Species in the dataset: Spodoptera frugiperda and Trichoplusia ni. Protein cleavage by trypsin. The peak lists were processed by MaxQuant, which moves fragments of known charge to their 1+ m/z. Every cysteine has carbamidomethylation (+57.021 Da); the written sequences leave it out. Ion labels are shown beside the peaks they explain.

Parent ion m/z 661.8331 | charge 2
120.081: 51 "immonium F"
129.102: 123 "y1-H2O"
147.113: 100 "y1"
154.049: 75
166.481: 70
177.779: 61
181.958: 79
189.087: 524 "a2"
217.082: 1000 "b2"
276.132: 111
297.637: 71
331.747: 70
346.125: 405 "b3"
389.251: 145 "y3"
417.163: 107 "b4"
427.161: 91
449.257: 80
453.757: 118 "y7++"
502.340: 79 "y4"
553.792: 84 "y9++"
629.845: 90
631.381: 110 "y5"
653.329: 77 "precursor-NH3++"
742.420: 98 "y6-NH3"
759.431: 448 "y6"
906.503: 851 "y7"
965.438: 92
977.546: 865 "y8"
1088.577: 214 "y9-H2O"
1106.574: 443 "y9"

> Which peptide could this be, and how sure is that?
SEEAFQELNKK - 0.99

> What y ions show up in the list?
y1, y3, y4, y5, y6, y7, y8 and y9.

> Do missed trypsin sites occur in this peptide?
Yes; the enzyme missed 1, after K10.

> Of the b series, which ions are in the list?
b2, b3 and b4.